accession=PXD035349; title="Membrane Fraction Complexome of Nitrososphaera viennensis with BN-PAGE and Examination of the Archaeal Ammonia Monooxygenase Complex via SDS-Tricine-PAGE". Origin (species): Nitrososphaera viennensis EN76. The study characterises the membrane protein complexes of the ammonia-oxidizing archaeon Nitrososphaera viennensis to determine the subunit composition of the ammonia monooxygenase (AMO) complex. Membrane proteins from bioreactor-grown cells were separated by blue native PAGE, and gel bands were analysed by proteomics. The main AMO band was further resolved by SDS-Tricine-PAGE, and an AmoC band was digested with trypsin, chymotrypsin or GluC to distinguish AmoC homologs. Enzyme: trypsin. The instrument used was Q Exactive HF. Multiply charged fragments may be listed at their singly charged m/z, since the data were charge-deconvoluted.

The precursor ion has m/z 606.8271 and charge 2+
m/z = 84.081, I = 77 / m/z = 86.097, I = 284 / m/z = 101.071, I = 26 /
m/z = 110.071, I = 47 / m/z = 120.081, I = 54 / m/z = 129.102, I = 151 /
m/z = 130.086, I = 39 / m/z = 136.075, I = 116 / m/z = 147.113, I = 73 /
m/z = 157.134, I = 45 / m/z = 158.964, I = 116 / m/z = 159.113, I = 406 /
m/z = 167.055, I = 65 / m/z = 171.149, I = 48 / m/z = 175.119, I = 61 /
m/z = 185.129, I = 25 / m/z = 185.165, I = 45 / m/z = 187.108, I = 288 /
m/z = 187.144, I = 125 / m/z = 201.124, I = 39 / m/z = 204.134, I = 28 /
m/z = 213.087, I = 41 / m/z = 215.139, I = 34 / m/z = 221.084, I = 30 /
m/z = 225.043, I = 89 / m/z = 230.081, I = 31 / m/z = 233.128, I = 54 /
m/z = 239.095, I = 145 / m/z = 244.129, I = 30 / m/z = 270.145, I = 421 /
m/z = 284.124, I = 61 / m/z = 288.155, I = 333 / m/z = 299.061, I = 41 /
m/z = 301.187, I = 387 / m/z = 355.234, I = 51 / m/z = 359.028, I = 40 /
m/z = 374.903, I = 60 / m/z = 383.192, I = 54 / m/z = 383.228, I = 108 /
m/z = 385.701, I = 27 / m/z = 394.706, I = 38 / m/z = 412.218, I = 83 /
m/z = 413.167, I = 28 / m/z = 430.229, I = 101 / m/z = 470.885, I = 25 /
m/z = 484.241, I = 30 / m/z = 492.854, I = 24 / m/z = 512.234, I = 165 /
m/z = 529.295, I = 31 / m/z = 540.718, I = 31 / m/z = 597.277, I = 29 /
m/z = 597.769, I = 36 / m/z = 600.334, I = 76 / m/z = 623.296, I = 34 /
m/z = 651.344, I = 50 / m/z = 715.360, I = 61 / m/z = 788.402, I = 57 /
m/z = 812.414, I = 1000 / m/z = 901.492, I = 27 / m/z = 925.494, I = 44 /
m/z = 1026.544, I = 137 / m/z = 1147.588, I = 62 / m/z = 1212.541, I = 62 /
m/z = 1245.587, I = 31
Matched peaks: [(812.414, "y8"), (270.145, "b3-H2O"), (159.113, "a2"), (301.187, "y3"), (288.155, "b3"), (187.108, "b2"), (86.097, "L/I immonium"), (512.234, "internal PDAVE"), (129.102, "y1-H2O"), (1026.544, "y10"), (187.144, "internal TL-CO"), (383.228, "b4-H2O"), (430.229, "y4"), (412.218, "y4-H2O"), (84.081, "K-NH3 immonium"), (600.334, "y6"), (147.113, "y1"), (284.124, "internal PDA"), (715.360, "y7"), (383.192, "internal PDAV"), (925.494, "y9"), (213.087, "internal PD"), (130.086, "y1-NH3"), (201.124, "internal VT"), (215.139, "internal TL"), (529.295, "y5"), (204.134, "y2")]
Suggested sequence: SVTLPDAVEPGK (secure)
Mass error: -0.1 ppm
Matched intensity: 72%
Bonds covered: 10 of 11
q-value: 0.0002
Protein match: Putative peptidase M50 (NVIE_006490, A0A060HH13)
Position in protein: 270-281
Neutral mass: 1211.640 Da